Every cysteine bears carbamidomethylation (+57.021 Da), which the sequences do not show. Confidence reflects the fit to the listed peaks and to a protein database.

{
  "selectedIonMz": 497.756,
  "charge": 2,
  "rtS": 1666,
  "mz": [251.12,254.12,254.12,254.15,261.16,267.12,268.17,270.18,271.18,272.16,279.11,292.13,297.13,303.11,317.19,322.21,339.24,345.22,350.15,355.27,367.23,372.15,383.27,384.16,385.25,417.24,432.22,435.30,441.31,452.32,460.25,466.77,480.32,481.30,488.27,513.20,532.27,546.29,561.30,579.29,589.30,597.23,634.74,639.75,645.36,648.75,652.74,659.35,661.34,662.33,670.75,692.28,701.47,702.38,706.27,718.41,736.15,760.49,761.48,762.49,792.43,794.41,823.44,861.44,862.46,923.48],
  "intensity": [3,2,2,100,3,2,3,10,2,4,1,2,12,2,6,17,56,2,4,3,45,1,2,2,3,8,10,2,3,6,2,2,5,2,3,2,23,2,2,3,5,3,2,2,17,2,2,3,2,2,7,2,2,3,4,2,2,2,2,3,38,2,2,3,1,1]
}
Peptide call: AMFIDLER (very high)
Formula: C44H71N11O13S; Calculated monoisotopic mass: 993.4954 Da; Share of listed intensity explained: 19%; Cleavages seen: 4 of 7; Species: Myxococcus xanthus; Precursor neutral mass: 993.497 Da; Specificity: one end was not made by the enzyme
Peak assignments: 792.43 (y6), 532.27 (y4), 645.36 (y5), 417.24 (y3), 350.15 (b3)

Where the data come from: The sample derives from Myxococcus xanthus DK 1622. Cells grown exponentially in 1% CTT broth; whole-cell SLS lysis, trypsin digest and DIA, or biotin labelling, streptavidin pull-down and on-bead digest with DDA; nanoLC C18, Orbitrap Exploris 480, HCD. Proteins were subjected to digestion with trypsin. Acquired on Orbitrap Exploris 480 with HCD.